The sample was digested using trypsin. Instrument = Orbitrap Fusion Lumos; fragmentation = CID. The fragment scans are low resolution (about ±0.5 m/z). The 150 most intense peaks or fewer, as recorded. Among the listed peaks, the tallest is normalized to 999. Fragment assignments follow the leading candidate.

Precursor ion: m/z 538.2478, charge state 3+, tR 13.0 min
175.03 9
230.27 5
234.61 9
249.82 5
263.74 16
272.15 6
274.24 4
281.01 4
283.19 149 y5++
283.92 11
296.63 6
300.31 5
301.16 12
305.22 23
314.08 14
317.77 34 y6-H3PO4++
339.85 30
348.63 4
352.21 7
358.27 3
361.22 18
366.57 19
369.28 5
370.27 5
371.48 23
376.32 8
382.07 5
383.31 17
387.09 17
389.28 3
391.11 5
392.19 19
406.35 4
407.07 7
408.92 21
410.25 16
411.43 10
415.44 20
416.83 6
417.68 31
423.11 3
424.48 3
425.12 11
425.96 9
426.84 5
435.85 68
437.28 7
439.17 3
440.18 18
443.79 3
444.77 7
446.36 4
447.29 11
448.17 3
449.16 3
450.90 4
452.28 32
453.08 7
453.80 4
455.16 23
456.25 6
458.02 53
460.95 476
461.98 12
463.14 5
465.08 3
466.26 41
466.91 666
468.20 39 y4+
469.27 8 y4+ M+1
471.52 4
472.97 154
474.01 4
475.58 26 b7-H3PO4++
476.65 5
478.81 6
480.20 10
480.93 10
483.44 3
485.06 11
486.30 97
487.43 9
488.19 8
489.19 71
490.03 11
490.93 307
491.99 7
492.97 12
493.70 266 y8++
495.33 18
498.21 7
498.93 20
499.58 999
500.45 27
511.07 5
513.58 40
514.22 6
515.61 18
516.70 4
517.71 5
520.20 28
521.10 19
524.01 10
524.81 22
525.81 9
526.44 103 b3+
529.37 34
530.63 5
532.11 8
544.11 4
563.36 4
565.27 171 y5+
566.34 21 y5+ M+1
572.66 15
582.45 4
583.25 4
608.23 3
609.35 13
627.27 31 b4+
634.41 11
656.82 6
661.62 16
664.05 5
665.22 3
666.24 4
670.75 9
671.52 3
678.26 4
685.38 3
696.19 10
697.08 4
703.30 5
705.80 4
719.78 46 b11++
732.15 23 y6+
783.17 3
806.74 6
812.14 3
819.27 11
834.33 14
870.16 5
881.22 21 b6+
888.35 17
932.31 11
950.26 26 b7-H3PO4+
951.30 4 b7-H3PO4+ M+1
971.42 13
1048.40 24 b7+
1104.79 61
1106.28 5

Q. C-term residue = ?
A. That is arginine (R).

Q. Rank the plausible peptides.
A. {"[+229.1629]-APQTS[+79.9663]SS[+79.9663]PPPVR": "highly likely, 90%"}

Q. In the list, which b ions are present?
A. b3, b4, b6, b7 and b11.

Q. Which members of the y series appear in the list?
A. y4, y5, y6 and y8.

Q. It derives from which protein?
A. Serine/arginine repetitive matrix protein 1 (SRRM1, Q8IYB3), residues 690 to 701.